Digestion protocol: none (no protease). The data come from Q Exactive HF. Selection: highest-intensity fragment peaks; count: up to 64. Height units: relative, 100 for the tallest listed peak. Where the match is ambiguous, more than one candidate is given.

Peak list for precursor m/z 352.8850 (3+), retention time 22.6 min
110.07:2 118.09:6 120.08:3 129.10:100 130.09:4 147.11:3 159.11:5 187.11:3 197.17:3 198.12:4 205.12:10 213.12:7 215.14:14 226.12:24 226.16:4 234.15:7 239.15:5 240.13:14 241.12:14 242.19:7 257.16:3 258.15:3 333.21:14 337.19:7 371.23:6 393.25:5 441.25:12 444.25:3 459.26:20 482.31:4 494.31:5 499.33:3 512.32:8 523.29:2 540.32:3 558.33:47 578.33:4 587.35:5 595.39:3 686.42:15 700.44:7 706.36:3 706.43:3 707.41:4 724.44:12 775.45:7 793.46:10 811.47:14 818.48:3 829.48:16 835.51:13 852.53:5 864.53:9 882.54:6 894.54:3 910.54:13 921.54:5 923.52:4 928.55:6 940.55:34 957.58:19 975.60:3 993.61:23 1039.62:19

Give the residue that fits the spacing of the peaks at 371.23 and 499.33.
A difference of 128.10 is observed; it matches lysine (K), residue mass 128.09.

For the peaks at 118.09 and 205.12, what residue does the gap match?
Between the peaks lies a gap of 87.03, matching serine (S), for which the residue mass is 87.03.

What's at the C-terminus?
That is valine (V).

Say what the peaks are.
118.09 y1+ | 187.11 y2-H2O+ | 205.12 y2+ | 240.13 b2-H2O+ | 241.12 b2-NH3+ | 258.15 b2+ | 333.21 y3+ | 371.23 b3+ | 441.25 internal-PQKS | 444.25 y4-NH3+ | 482.31 internal-KPQK | 499.33 b4+ | 540.32 y5-H2O+ | 558.33 y5+ | 686.42 y6+ | 706.43 b6-H2O+ | 707.41 b6-NH3+ | 724.44 b6+ | 835.51 b7-NH3+ | 852.53 b7+ | 910.54 y8-H2O+ | 928.55 y8+

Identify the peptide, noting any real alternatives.
KELKPQKSV
P(correct): 99%

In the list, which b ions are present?
b2, b3, b4, b6 and b7.

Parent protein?
DNA topoisomerase 2-alpha (TOP2A, P11388), residues 1367 to 1375.

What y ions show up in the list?
y1, y2, y3, y5, y6 and y8.